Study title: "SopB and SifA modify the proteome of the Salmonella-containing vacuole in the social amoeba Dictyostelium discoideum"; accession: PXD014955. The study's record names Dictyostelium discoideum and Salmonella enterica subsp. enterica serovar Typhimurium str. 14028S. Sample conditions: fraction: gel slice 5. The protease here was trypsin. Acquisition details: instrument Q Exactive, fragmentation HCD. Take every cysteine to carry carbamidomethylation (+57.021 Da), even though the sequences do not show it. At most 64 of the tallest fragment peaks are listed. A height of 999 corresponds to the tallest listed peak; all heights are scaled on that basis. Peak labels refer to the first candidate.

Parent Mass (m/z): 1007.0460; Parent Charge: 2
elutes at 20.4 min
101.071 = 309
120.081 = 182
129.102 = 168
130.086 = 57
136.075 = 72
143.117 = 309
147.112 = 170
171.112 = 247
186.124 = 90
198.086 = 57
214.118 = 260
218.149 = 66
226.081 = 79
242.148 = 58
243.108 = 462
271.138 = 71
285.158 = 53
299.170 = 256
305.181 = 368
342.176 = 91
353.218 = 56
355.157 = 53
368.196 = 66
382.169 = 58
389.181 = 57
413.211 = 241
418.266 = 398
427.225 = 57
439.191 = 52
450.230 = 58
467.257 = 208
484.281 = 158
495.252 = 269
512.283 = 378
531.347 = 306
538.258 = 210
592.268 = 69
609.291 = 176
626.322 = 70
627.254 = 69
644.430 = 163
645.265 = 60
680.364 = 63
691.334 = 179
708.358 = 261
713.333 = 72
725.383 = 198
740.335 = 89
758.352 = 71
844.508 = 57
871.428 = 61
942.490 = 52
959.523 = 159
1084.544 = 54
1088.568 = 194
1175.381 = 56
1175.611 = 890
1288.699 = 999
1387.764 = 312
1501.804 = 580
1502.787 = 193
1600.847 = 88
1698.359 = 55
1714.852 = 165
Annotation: {"147.112": "y1 +K", "218.149": "y2 +A", "305.181": "y3 +S", "418.266": "y4 +L", "531.347": "y5 +L", "644.430": "y6 +L", "844.508": "y8 +EA", "1088.568": "y10 +ED", "1175.611": "y11 +S", "1288.699": "y12 +L", "1387.764": "y13 +V", "1501.804": "y14 +N", "171.112": "b2 +GI", "299.170": "b3 +Q", "413.211": "b4 +N", "512.283": "b5 +V", "626.322": "b6 +N", "725.383": "b7 +V", "129.102": "y1-H2O", "130.086": "y1-NH3", "495.252": "b5-NH3", "609.291": "b6-NH3", "708.358": "b7-NH3", "143.117": "a2", "186.124": "int(NV-CO)", "214.118": "int(NV)", "242.148": "int(IQ)", "243.108": "int(QN)", "342.176": "int(QNV)", "427.225": "int(NVNV)", "101.071": "immonium Q"}
Best hit: GIQNVNVLSEDEALLLSAK
Assignment confidence: 0.99
Modifications: none
Formula: C87H149N23O31
Precursor mass error: -0.8 ppm
Explained intensity: 74%
Bond coverage: 15 of 18
Protein match: Major vault protein beta (mvpB, P54659)
Protein positions: 328-346
Taxon: Dictyostelium discoideum
Observed mass: 2012.077 Da